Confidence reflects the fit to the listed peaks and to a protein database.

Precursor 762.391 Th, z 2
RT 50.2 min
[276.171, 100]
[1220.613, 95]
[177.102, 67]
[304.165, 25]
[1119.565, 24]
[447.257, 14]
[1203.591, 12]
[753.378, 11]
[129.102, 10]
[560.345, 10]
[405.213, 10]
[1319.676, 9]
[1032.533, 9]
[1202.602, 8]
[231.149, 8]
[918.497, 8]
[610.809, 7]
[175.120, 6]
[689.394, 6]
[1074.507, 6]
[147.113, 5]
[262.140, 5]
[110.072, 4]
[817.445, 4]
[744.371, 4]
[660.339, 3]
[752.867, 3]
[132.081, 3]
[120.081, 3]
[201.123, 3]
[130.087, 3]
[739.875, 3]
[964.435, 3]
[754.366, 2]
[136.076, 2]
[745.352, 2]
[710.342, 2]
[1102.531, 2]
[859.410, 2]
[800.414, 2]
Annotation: a2 at 276.171; y11 at 1220.613; a1 at 177.102; b2 at 304.165; y10 at 1119.565; y4 at 447.257; y11-NH3 at 1203.591; precursor-H2O++ at 753.378; y1-H2O at 129.102; y5 at 560.345; b3 at 405.213; y12 at 1319.676; y9 at 1032.533; y11-H2O at 1202.602; y8 at 918.497; y11++ at 610.809; y6 at 689.394; y1 at 147.113; y2 at 262.140; y7 at 817.445; y12++ at 660.339; F immonium at 120.081; int VT at 201.123; y1-NH3 at 130.087; b8 at 964.435; y10-NH3 at 1102.531; y7-NH3 at 800.414
Call: (+57.02)-FVTSNTQELGKDK
Assignment confidence: 75%

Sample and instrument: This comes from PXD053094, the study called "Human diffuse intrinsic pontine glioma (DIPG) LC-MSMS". Source organism: Homo sapiens. Protein digestion was performed with trypsin. Acquisition: HCD on Q Exactive HF.